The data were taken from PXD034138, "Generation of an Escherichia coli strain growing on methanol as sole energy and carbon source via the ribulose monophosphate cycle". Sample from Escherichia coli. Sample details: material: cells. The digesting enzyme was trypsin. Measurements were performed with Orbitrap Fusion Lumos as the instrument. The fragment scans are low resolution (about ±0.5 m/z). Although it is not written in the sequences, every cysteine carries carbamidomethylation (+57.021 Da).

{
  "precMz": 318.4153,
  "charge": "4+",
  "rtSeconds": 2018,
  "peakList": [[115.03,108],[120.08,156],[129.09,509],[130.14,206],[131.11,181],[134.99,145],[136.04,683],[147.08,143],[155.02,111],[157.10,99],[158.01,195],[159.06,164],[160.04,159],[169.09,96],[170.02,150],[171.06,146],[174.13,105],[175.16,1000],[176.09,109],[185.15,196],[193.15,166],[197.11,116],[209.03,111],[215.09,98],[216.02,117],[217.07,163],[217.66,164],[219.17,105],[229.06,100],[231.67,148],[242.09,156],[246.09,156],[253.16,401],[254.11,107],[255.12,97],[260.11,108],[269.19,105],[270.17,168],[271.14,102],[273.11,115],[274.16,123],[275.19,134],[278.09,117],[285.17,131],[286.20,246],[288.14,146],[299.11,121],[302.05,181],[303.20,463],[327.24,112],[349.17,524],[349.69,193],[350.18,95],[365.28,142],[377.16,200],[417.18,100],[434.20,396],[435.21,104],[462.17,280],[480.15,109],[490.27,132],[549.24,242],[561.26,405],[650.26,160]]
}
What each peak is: imm Y = 136.04; y_1-H2O = 157.10; y_1 = 175.16; b_2-NH3 = 253.16; b_2 = 270.17; y_2-H2O = 285.17; y_2-NH3 = 286.20; y_2 = 303.20; b_3 = 327.24; y_3-NH3 = 417.18; y_3 = 434.20; y_3 iso1 = 435.21; b_4 = 490.27; y_4 = 549.24; y_5 = 650.26
Likeliest peptide: LRGYMTDMKR
ID confidence: 99%
Other possibilities: -
Mods: none
Elemental formula: C53H91N17O15S2
Calculated mass: 1269.6322 Da
Matched intensity: 36%
Bonds covered: 8 of 9
Protein match: Ketol-acid reductoisomerase (NADP(+)) (ilvC, P58256)
Position in protein: 477-486
Taxon: Escherichia coli
Residues the ladder does not order: L1-R2